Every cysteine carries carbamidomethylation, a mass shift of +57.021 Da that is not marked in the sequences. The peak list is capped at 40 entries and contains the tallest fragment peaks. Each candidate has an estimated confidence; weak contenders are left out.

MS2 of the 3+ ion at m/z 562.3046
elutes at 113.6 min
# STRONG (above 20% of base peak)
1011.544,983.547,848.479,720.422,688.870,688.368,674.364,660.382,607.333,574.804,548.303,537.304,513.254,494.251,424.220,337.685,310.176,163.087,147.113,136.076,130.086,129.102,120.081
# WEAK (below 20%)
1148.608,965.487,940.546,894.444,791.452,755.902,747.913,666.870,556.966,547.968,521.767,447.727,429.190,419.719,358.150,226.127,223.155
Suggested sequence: (carb)-FFRLLAGYHINYK, 85%
Precursor error: +2.0 ppm | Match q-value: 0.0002 | From protein: Chromodomain-helicase-DNA-binding protein Mi-2 homolog isoform X1 (LOC113504594, A0A7E5WPT3) | Protein positions: 890-902 | Taxon: Trichoplusia ni | Precursor neutral mass: 1683.892 Da | Order taken from the database: F2-R3
Labelled peaks:
ion	m/z
Imm-Y	136.076
y1-18	129.102
b8	1011.544
Imm-F	120.081
b4	607.333
y5	674.364
a8	983.547
y4	537.304
b7	848.479
y1-17	130.086
y3	424.220
y1	147.113
a1	163.087
y5^2	337.685
b11^2 13C	688.870
b9^2	574.804
b3	494.251
b11^2	688.368
b5	720.422
y2	310.176
y7^2	447.727
b9	1148.608
y7	894.444
GYH internal	358.150
y8	965.487
y12^2	747.913
b6	791.452
AGYH internal	429.190

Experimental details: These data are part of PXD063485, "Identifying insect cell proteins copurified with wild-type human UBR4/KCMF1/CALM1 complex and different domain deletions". The sample material stems from Trichoplusia ni. Conditions of this sample: strain: High Five cells; material: purified recombinant human UBR4/KCMF1/CALM1 complex with copurified insect proteins; extract: HisTrap affinity and size-exclusion purification. The sample was digested using trypsin. Fragmentation by HCD; spectra measured on Orbitrap Exploris 480.